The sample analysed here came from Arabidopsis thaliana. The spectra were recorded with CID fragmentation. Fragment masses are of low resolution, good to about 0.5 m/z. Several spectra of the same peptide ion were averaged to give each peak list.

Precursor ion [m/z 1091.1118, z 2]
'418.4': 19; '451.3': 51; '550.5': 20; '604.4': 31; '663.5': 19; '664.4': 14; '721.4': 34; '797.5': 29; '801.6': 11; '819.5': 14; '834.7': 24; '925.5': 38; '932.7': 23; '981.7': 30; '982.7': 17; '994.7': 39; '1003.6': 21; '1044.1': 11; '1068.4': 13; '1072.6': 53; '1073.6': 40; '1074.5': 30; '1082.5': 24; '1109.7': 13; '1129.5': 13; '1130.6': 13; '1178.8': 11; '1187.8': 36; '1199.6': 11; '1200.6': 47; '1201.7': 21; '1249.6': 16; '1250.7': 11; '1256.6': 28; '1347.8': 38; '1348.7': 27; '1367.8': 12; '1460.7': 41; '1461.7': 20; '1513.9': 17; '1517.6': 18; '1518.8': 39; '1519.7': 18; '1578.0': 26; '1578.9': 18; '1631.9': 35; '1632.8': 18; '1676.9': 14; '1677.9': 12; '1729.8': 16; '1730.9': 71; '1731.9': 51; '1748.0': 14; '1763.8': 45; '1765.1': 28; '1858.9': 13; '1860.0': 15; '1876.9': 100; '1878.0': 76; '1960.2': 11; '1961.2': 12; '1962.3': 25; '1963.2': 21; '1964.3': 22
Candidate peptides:
1) [+304.2054]-LSYEQFGAFLGNVK[+304.2054]	high
PTMs: an iTRAQ 8-plex tag on the N-terminus and an iTRAQ 8-plex tag on K14
Elemental formula: C88[13C]14H157N23[15N]2O27
Protein match: Uncharacterized protein At4g15545 (At4g15545, Q93W28)
Protein positions: 284-297
Species: Arabidopsis thaliana
Matched peaks: 418.4 b_1, 451.3 y_1, 550.5 y_2, 721.4 y_4, 797.5 b_4, 834.7 y_5, 925.5 b_5, 981.7 y_6, 982.7 y_6 M+1, 1072.6 b_6, 1073.6 b_6 M+1, 1109.7 y_8, 1129.5 b_7, 1200.6 b_8, 1201.7 b_8 M+1, 1256.6 y_9, 1347.8 b_9, 1348.7 b_9 M+1, 1367.8 y_10-17, 1460.7 b_10, 1461.7 b_10 M+1, 1513.9 y_11, 1517.6 b_11, 1631.9 b_12, 1632.8 b_12 M+1, 1676.9 y_12, 1677.9 y_12 M+1, 1730.9 b_13, 1731.9 b_13 M+1, 1763.8 y_13